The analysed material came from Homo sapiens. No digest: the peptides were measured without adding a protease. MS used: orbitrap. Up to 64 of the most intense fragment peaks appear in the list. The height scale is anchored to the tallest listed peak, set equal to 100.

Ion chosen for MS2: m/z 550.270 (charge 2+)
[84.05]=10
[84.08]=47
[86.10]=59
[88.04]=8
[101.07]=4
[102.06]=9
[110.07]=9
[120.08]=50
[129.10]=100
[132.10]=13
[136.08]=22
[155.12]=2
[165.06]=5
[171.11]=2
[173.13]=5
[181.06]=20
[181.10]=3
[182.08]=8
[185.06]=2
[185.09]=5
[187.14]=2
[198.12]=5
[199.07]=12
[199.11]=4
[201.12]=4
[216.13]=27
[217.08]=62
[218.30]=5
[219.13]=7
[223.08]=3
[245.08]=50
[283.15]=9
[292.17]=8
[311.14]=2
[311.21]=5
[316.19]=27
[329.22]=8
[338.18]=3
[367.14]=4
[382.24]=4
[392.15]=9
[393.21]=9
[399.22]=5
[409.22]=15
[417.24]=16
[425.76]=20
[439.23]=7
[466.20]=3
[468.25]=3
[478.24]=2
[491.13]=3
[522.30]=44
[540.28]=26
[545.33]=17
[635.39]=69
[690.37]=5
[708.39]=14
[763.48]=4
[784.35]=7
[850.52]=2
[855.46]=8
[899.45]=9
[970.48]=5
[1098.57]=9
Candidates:
#1 DEFYKTPSL (confidence 99%)
Modified residues: none; Molecular formula: C51H74N10O17; Calculated monoisotopic mass: 1098.5233 Da; Explained intensity: 55%; Backbone bonds with an ion: 7 of 8; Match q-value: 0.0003; Protein: Ubiquitin carboxyl-terminal hydrolase 4 (USP4, Q13107); Organism: Homo sapiens; Neutral mass: 1098.525 Da; Residues the ladder does not order: D1-E2
Explained peaks: 84.05 imm E-H2O, 84.08 imm K-NH3, 86.10 imm L/I, 88.04 a1, 102.06 imm E, 120.08 imm F, 132.10 y1, 136.08 imm Y, 171.11 internal-TP-CO, 181.10 internal-TP-H2O, 185.09 internal-PS, 199.11 internal-TP, 201.12 y2-H2O, 217.08 a2, 219.13 y2, 245.08 b2, 283.15 internal-FY-CO, 292.17 internal-YK, 311.14 internal-FY, 316.19 y3, 392.15 b3, 393.21 internal-YKT, 399.22 y4-H2O, 417.24 y4, 439.23 internal-FYK, 540.28 internal-FYKT, 545.33 y5, 708.39 y6, 784.35 b6, 855.46 y7